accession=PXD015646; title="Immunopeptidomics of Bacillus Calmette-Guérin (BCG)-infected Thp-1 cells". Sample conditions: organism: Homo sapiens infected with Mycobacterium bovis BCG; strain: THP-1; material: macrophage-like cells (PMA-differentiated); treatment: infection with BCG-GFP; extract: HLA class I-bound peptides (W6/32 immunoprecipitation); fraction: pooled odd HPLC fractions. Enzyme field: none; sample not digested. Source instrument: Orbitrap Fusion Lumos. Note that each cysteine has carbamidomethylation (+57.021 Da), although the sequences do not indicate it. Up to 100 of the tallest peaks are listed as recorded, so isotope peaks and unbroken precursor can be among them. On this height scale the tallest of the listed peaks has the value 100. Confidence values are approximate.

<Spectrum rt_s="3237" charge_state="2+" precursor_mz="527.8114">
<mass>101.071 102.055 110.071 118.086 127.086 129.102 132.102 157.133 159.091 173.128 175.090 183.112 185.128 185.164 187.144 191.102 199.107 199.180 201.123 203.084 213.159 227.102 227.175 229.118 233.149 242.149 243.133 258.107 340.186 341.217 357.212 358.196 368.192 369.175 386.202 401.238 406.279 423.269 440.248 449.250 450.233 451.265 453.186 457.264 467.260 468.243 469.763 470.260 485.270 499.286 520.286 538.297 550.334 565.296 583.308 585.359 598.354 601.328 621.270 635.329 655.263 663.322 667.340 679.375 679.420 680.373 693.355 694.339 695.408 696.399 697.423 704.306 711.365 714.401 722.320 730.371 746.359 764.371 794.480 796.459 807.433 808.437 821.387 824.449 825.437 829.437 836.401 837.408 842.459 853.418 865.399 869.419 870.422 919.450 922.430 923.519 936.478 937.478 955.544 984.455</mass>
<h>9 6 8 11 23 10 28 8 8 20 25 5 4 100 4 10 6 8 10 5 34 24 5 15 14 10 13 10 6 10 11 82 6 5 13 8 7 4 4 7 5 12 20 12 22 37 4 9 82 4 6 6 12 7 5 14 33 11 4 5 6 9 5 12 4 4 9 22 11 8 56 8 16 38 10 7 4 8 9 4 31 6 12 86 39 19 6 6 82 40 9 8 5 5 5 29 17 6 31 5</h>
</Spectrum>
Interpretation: VLQEKVPEI 0.99
Mods: none
Theoretical neutral mass: 1053.6070 Da
Mass error: +1.2 ppm
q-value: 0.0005
Source protein: Maestro heat-like repeat-containing protein family member 1 (MROH1, Q8NDA8)
Protein positions: 1087-1095
Precursor neutral mass: 1053.608 Da
Residues whose order the peaks leave open: none
Labelled peaks: {"132.102": "y1 +I", "358.196": "y3 +PE", "457.264": "y4 +V", "585.359": "y5 +K", "714.401": "y6 +E", "842.459": "y7 +Q", "955.544": "y8 +L", "213.159": "b2 +VL", "341.217": "b3 +Q", "470.260": "b4 +E", "598.354": "b5 +K", "697.423": "b6 +V", "794.480": "b7 +P", "923.519": "b8 +E", "243.133": "y2-H2O", "340.186": "y3-H2O", "824.449": "y7-H2O", "825.437": "y7-NH3", "469.763": "y8-NH3 2+", "185.164": "a2", "199.107": "internal-PE-CO", "227.102": "internal-PE", "242.149": "internal-LQ", "258.107": "internal-QE", "357.212": "internal-EKV", "368.192": "internal-QEK-H2O", "386.202": "internal-QEK", "485.270": "internal-QEKV", "499.286": "internal-LQEK", "101.071": "immonium Q", "102.055": "immonium E"}